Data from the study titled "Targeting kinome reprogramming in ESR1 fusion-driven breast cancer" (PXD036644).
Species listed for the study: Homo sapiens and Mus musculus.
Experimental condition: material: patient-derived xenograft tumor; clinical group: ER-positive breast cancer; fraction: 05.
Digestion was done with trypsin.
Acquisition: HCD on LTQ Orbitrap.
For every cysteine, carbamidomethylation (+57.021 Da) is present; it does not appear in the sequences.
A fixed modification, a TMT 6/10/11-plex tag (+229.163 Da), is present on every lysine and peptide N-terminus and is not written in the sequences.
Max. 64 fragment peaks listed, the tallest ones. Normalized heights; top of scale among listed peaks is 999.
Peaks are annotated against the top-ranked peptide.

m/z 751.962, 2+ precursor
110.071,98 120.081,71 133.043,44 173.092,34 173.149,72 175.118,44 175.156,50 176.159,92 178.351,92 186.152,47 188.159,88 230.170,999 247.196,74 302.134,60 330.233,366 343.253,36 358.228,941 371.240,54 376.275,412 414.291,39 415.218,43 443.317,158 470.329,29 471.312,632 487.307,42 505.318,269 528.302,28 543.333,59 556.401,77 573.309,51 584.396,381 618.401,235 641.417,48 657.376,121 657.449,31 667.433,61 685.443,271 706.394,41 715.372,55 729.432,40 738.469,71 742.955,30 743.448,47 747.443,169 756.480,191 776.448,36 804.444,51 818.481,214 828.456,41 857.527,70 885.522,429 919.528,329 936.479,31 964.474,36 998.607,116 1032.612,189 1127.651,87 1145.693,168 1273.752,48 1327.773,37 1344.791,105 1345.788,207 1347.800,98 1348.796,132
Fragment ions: 376.28 is y1+ +K, 505.32 is y2+ +E, 618.40 is y3+ +L, 747.44 is y4+ +E, 818.48 is y5+ +A, 1145.69 is y8+ +TIL, 358.23 is b1+ +Q, 685.44 is b4+ +TIL, 756.48 is b5+ +A, 885.52 is b6+ +E, 998.61 is b7+ +L, 1127.65 is b8+ +E, 487.31 is y2-H2O+, 729.43 is y4-H2O+, 667.43 is b4-H2O+, 738.47 is b5-H2O+, 330.23 is a1+, 657.45 is a4+, 857.53 is a6+, 742.96 is parent-H2O++, 743.45 is parent-NH3++, 230.17 is cleaved tag
Possible sequences:
1. QTILAELEK, 0.60
2. QITLAEELK, 0.15
3. other, 0.25
Likely co-fragmented peptide: LAENFCVCHLATGDM(ox)LR (3+), giving 175.12 is y1+, 414.29 is b2+, 543.33 is b3+, 657.38 is b4+, 804.44 is b5+, 964.47 is b6+